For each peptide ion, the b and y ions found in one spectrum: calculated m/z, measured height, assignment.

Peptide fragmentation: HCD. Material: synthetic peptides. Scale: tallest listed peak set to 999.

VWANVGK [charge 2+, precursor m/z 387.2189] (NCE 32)
488.283,999 <y5+>;204.134,559 <y2+>;674.362,460 <y6+>;303.203,420 <y3+>;417.246,250 <y4+>
286.155,130 <b2+>;147.113,100 <y1+>;471.235,100 <b4+>

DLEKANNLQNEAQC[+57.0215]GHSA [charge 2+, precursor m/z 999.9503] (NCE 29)
531.198,999 <y5+>;821.374,939 <y15++>;973.379,879 <y9+>;730.294,829 <y7+>;955.427,819 <b17++>
557.293,809 <b5+>;911.910,789 <b16++>;1101.438,609 <y10+>;229.118,559 <b2+>;885.895,519 <y16++>
371.167,470 <y4+>;942.437,450 <y17++>;314.146,420 <y3+>;659.257,420 <y6+>;671.336,390 <b6+>
859.336,360 <y8+>;785.379,350 <b7+>;358.161,340 <b3+>;1214.522,340 <y11+>;1442.608,310 <y13+>
1328.565,270 <y12+>;486.256,170 <b4+>;1026.521,170 <b9+>;1269.607,170 <b11+>;1513.645,150 <y14+>
1140.564,140 <b10+>;1340.644,140 <b12+>

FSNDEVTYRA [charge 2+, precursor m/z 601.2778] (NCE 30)
510.267,999 <y4+>;967.448,829 <y8+>;609.336,729 <y5+>;853.405,659 <y7+>;1054.480,589 <y9+>
738.378,569 <y6+>;235.108,330 <b2+>;409.219,230 <y3+>;464.178,150 <b4+>;246.156,120 <y2+>
527.744,60 <y9++>;593.220,60 <b5+>;349.151,50 <b3+>;556.754,50 <b9++>

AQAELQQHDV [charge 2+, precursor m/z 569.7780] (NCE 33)
200.103,999 <b2+>;939.453,839 <y8+>;370.172,559 <y3+>;739.373,330 <y6+>;271.140,250 <b3+>
868.416,240 <y7+>;498.231,180 <y4+>;626.289,150 <y5+>;400.183,50 <b4+>;233.113,30 <y2+>
513.267,20 <b5+>;534.259,20 <y9++>

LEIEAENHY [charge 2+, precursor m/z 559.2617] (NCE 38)
243.134,999 <b2+>;319.140,589 <y2+>;633.263,370 <y5+>;762.305,290 <y6+>;433.183,240 <y3+>
875.389,210 <y7+>;562.226,100 <y4+>;1004.432,60 <y8+>;182.081,20 <y1+>;356.218,20 <b3+>

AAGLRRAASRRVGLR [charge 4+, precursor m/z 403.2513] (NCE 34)
175.119,999 <y1+>;381.239,692 <y10+++>;479.295,692 <b14+++>;300.701,577 <y5++>;444.293,538 <y4+>
384.235,423 <b8++>;143.081,384 <b2+>;345.224,384 <y3+>;313.198,346 <b6++>;470.967,307 <y12+++>
489.975,269 <y13+++>;493.304,230 <y9++>;513.654,230 <y14+++>;288.203,154 <y2+>;389.571,154 <b11+++>
505.802,154 <b10++>;200.103,115 <b3+>;441.601,115 <b13+++>;337.537,77 <b10+++>;348.717,77 <b7++>
378.751,77 <y6++>;235.148,38 <b5++>;427.751,38 <b9++>;696.426,38 <b7+>

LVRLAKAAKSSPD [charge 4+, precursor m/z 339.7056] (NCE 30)
231.098,999 <y2+>;134.045,762 <y1+>;553.382,762 <b5+>;476.327,450 <b9++>;414.910,400 <y12+++>
369.261,387 <b3+>;375.908,387 <b11+++>;376.761,300 <b7++>;681.477,262 <b6+>;519.843,237 <b10++>
604.294,200 <y6+>;346.898,187 <b10+++>;823.551,187 <b8+>;675.331,175 <y7+>;482.345,150 <b4+>
563.359,150 <b11++>;533.257,137 <y5+>;213.160,100 <b2+>;752.514,75 <b7+>;185.134,50 <b3++>
318.130,50 <y3+>;381.888,50 <y11+++>;241.676,37 <b4++>